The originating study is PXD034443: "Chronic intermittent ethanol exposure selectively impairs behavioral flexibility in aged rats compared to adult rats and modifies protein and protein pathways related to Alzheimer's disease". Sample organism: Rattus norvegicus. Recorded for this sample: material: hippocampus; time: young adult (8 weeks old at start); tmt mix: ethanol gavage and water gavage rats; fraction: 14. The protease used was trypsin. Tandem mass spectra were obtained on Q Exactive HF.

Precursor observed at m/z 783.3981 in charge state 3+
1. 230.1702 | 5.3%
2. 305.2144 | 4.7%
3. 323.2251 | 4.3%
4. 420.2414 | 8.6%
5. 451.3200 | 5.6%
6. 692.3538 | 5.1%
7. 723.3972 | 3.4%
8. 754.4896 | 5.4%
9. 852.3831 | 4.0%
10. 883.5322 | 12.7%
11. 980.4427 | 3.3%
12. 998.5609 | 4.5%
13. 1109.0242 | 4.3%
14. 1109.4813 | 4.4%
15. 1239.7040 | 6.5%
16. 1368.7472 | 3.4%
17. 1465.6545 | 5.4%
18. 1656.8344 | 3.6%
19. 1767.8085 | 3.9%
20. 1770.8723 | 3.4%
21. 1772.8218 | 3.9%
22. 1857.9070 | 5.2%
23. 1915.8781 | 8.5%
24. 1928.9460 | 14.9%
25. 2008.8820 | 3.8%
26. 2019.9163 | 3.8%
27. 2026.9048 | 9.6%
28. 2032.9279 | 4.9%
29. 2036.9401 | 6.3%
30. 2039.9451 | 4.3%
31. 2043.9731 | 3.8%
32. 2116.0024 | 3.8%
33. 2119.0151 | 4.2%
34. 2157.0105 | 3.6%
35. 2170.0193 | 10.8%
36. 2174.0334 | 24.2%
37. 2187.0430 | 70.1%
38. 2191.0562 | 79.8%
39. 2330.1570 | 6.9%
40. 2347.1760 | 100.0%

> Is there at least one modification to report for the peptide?
Yes, it is modified: a TMTpro tag on the N-terminus, carbamidomethylation on C5 and a TMTpro tag on K14.

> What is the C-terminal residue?
Residue: lysine (K).

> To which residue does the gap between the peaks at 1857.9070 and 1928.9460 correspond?
Between the peaks lies a gap of 71.0390, matching alanine (A), for which the residue mass is 71.0371.

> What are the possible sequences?
1. (+304.21)-DASNC(+57.02)QEQLDEFRK(+304.21) (high)

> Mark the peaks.
305.2144 = intact tag | 420.2414 = b1 | 451.3200 = y1 | 692.3538 = b4 | 754.4896 = y3 | 852.3831 = b5 | 883.5322 = y4 | 980.4427 = b6 | 998.5609 = y5 | 1109.4813 = b7 | 1239.7040 = y7 | 1368.7472 = y8 | 1465.6545 = b10 | 1656.8344 = y10 | 1770.8723 = y11 | 1857.9070 = y12 | 1928.9460 = y13